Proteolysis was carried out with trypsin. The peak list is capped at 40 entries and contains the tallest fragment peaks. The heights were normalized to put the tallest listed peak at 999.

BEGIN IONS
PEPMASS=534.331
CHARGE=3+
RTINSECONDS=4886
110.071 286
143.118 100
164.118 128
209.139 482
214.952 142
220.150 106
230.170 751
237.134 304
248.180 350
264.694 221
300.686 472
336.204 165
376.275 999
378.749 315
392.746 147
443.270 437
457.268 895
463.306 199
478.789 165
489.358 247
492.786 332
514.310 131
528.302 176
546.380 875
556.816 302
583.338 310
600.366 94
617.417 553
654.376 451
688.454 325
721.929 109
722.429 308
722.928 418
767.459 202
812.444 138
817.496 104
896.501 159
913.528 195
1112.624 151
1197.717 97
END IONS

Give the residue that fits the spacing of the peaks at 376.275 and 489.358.
The residue mass of leucine or isoleucine (L/I) is 113.084, which matches the gap of 113.083.

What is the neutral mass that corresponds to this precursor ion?
A neutral mass of 1599.971 Da follows from (m/z − 1.00728) × 3.

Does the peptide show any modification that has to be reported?
Yes. To be listed: a TMT 6/10/11-plex tag on the N-terminus and a TMT 6/10/11-plex tag on K11.

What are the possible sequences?
- [TMT6plex]-VRDALEAAGLK[TMT6plex] [confident, 99%]

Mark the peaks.
m/z 376.275: y1
m/z 489.358: y2
m/z 546.380: y3
m/z 617.417: y4
m/z 688.454: y5
m/z 817.496: y6
m/z 600.366: b3
m/z 300.686: b3++
m/z 336.204: b4++
m/z 392.746: b5++
m/z 913.528: b6
m/z 457.268: b6++
m/z 492.786: b7++
m/z 528.302: b8++
m/z 1112.624: b9
m/z 556.816: b9++
m/z 583.338: b3-NH3
m/z 654.376: b4-NH3
m/z 767.459: b5-NH3
m/z 896.501: b6-NH3
m/z 230.170: cleaved tag

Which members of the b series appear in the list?
b3, b4, b5, b6, b7, b8 and b9.

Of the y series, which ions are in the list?
y1, y2, y3, y4, y5 and y6.

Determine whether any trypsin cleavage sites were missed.
1, on the C-terminal side of R2.

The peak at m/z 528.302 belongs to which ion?
The signal at m/z 528.302 corresponds to b8++, namely the first 8 residues (VRDALEAA), charge 2+.